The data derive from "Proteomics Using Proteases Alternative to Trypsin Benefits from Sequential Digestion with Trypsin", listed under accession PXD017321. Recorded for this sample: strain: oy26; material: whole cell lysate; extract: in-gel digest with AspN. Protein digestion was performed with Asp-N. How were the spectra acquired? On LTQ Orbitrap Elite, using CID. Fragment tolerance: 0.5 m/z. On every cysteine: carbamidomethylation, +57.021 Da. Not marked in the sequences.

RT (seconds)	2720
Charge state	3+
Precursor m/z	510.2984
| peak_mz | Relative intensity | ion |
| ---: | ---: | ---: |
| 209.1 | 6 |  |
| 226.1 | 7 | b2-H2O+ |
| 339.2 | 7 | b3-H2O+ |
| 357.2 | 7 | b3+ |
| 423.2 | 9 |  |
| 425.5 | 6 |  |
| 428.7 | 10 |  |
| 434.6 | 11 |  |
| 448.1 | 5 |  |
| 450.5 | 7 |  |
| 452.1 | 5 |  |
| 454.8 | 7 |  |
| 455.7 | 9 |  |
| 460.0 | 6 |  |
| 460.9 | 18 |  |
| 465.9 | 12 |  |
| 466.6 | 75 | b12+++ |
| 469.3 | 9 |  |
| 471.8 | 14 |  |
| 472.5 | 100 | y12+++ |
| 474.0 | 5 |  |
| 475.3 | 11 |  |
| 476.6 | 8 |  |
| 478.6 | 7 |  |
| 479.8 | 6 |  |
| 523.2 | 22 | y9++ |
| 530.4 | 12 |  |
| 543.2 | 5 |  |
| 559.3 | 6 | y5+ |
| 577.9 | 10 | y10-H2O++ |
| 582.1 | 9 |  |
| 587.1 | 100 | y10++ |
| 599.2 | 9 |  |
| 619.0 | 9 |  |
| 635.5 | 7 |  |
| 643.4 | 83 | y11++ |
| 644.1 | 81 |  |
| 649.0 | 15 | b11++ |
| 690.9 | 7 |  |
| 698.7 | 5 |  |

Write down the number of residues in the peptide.
13 residues.

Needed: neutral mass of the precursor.
Computed: 1527.873 Da. Method: (m/z − 1.00728) × 3.

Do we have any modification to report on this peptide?
Negative.

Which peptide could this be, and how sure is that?
DKLKAERERGITI (confidence 99%)

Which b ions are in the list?
b3, b11 and b12.

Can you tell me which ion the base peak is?
The peak at m/z 472.5 is the ion y12+++, which here means the last 12 residues (KLKAERERGITI), charge 3+.